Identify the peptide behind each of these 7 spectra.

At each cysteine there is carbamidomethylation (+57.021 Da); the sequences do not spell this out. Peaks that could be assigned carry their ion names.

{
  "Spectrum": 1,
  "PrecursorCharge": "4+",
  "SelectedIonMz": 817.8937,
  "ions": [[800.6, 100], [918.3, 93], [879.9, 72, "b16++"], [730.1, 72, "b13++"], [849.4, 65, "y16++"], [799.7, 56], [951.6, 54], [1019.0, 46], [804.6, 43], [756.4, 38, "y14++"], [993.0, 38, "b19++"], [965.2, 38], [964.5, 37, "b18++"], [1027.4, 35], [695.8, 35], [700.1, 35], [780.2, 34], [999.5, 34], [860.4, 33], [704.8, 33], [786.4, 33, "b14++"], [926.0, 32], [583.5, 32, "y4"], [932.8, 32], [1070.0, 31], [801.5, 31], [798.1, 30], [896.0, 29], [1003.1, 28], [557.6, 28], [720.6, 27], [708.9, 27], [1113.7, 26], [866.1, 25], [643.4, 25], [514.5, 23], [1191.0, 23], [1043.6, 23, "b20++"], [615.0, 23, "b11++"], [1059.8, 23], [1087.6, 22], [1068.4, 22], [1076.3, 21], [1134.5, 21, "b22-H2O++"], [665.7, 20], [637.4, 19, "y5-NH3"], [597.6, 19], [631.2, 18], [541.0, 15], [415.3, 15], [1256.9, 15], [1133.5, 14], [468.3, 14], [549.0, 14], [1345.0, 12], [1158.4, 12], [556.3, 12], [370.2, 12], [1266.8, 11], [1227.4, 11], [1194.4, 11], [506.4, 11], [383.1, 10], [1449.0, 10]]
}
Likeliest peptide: AFNEDDETK[+8.0142]AVVMIGEIGGTAEEEAAEWIK[+8.0142], very likely, 90%
Formula: C129[13C]12H218N30[15N]4O52S; Calculated mass: 3267.5464 Da; Source protein: Succinate--CoA ligase [ADP-forming] subunit alpha (sucD, P66866); Order not shown by the fragments: A1-V11, V12-M13, G15-E16, I17-G18, A21-A26, E27-K30

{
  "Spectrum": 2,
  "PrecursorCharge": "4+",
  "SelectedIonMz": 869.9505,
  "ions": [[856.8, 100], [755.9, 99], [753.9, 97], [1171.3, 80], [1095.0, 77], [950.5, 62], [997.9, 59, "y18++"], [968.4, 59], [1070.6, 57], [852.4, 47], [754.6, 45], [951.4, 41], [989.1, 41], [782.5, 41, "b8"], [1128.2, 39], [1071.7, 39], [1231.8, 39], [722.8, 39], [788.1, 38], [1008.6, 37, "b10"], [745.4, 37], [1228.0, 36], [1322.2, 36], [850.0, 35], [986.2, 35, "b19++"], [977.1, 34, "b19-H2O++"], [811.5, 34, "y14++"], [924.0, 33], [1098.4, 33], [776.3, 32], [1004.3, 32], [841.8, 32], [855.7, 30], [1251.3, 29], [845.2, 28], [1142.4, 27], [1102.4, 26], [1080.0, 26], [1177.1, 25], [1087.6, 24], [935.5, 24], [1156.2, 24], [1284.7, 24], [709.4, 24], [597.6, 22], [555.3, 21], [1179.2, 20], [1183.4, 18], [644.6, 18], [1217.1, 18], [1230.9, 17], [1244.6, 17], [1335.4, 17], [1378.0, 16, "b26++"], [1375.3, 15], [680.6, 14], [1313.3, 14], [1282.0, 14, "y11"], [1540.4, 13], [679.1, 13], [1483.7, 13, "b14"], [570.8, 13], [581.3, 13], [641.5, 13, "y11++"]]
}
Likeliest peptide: ALANDPTVLLCDEATSALDPQTTDEILDLLLK[+8.0142], very likely, 90%
Formula: C144[13C]6H250N34[15N]2O55S; Calculated mass: 3475.7735 Da; Source protein: Methionine import ATP-binding protein MetN 2 (metN2, Q99VG8); Order not shown by the fragments: A1-V8, C11-A14, T15-L18, P20-Q21, T22-I26, L27-K32

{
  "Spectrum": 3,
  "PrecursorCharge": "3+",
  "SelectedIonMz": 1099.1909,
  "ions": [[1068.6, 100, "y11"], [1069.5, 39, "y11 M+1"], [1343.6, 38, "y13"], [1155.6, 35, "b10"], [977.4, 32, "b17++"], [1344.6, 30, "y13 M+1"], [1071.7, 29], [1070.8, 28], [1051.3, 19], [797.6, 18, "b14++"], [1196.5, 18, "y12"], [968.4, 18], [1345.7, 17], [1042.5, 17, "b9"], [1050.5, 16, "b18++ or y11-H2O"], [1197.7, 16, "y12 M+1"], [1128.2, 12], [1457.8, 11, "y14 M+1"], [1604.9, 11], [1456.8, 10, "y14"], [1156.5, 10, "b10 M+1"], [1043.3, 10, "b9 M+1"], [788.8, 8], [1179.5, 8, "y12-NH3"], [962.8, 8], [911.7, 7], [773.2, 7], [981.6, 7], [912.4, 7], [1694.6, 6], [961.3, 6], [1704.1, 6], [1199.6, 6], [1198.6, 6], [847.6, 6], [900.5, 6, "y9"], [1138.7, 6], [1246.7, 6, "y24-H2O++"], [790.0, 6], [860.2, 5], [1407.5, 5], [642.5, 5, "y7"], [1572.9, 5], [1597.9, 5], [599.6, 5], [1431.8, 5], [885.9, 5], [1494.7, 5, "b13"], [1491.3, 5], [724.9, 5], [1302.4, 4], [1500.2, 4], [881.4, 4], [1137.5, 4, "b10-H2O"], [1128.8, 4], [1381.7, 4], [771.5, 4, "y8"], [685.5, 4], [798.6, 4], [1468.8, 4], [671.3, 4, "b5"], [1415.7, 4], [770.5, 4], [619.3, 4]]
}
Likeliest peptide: CK[+8.0142]DMQDAGQLPQNVVFIFQPAEETGGGANR[+10.0083], very likely, 90%
Formula: C127[13C]12H217N35[15N]6O47S2; Calculated mass: 3294.5517 Da; Source protein: Uncharacterized hydrolase SAV1398 (SAV1398, Q99U87); Order not shown by the fragments: C1-Q5, D6-Q9, P11-N13, V15-F16, P20-A21, T24-R30

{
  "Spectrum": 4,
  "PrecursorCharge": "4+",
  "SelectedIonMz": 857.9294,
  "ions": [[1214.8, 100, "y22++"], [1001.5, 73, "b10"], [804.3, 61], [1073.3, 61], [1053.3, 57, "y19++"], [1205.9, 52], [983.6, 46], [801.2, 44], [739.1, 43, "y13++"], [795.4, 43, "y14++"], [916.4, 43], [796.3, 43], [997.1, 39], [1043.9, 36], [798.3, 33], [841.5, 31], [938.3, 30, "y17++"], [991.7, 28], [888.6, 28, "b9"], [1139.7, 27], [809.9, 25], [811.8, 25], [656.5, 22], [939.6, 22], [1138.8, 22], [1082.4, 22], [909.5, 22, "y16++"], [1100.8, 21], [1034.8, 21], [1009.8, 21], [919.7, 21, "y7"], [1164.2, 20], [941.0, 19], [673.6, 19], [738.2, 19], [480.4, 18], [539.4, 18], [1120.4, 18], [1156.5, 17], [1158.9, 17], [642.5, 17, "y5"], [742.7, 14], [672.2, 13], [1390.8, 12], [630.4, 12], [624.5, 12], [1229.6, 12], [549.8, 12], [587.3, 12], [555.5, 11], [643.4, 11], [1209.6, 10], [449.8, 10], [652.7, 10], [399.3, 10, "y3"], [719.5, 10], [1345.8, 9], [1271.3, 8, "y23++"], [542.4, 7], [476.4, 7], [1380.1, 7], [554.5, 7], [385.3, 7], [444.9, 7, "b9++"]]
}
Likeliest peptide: ATDATIDSLLPLLDDGDILIDGGNTNYQDTIR[+10.0083], very likely, 90%
Formula: C140[13C]6H236N34[15N]4O56; Calculated mass: 3427.6870 Da; Source protein: 6-phosphogluconate dehydrogenase, decarboxylating (gnd, Q931R3); Order not shown by the fragments: A1-L9, P11-L13, D17-I18, I20-T25, N26-Y27, Q28-D29, T30-R32

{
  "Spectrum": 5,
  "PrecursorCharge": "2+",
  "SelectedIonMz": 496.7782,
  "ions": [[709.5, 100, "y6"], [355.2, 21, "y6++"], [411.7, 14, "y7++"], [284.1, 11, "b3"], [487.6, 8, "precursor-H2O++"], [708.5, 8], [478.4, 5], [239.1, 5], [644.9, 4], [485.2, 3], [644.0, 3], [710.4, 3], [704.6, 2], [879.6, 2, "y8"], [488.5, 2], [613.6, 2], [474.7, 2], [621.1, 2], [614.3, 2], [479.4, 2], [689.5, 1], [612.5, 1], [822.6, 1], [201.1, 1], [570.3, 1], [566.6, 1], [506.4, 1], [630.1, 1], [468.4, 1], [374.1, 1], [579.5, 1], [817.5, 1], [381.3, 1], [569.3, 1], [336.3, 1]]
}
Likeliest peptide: LGIPEAEQK[+8.0142], near certain, 99%
Formula: C37[13C]6H73N9[15N]2O15; Calculated mass: 991.5430 Da; Source protein: Iron-sulfur cluster assembly SufBD family protein SAV0846 (SAV0846, Q99VF9); Order not shown by the fragments: P4-K9

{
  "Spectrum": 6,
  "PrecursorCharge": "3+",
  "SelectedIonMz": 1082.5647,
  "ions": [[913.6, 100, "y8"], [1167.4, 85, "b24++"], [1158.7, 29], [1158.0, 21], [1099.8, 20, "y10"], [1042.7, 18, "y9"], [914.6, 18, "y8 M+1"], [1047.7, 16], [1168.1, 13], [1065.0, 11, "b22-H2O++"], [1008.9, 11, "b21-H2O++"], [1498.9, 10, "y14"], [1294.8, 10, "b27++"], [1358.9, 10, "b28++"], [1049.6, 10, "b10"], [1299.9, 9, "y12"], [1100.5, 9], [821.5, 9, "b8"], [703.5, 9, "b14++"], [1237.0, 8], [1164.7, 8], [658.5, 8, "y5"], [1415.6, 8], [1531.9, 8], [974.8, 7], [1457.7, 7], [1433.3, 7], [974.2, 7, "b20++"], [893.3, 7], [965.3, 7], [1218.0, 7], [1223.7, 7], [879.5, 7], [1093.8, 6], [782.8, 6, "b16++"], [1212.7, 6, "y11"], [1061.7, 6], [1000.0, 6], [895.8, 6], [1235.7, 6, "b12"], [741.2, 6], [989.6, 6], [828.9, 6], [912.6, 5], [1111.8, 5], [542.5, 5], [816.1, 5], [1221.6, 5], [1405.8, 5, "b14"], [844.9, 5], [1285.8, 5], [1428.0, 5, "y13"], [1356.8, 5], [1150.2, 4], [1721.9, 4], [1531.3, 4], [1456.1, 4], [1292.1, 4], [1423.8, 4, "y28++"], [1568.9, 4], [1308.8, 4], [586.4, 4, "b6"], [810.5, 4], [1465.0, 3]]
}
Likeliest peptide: NLATGEK[+8.0142]VEVGEAVGTIAAQSIGEPGTQLTMR[+10.0083], near certain, 99%
Formula: C124[13C]12H231N33[15N]6O49S; Calculated mass: 3244.6728 Da; Order not shown by the fragments: N1-T4, G5-E6, K7-V8, E9-V10, G11-E12, A13-V14, G15-T16, I17-A18, P25-T27, L29-R32

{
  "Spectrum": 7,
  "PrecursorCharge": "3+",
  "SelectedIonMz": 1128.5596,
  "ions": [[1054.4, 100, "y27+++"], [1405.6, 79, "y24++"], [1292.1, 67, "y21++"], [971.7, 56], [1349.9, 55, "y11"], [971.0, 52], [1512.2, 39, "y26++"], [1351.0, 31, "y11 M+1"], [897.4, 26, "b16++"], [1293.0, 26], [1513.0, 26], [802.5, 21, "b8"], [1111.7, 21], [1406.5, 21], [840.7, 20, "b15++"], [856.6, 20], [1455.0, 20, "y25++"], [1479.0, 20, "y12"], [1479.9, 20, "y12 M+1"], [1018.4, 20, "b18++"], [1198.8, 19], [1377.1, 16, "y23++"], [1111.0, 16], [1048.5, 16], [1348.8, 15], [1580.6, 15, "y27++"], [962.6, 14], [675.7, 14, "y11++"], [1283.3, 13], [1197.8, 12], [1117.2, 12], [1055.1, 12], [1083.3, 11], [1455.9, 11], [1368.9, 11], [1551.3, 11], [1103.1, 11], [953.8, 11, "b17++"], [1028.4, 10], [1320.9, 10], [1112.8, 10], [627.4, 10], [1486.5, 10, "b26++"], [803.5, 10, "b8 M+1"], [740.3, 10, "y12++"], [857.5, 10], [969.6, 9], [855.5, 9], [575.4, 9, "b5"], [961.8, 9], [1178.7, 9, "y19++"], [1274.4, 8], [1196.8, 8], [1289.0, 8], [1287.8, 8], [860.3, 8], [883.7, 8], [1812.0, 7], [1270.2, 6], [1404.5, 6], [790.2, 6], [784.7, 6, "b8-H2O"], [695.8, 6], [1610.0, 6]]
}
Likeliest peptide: SHHNVGGLPEDMEFELIEPINTLFK[+8.0142]DEVR[+10.0083], very likely, 90%
Formula: C137[13C]12H229N33[15N]6O48S; Calculated mass: 3382.6623 Da; Source protein: GMP synthase [glutamine-hydrolyzing] (guaA, A6QE71); Order not shown by the fragments: S1-H2, G7-L8, P9-E10, D11-E15, P19-D26, E27-R29

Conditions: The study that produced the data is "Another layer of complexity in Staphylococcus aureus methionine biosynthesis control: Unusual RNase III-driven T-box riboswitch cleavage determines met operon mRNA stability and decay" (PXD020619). The sample analysed here came from Staphylococcus aureus subsp. aureus str. Newman. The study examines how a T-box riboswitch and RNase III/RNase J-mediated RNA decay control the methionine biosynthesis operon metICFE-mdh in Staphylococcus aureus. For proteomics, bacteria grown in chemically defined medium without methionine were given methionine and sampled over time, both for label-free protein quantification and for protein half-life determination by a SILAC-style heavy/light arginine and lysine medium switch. Digest: trypsin. The fragment scans are low resolution (about ±0.5 m/z).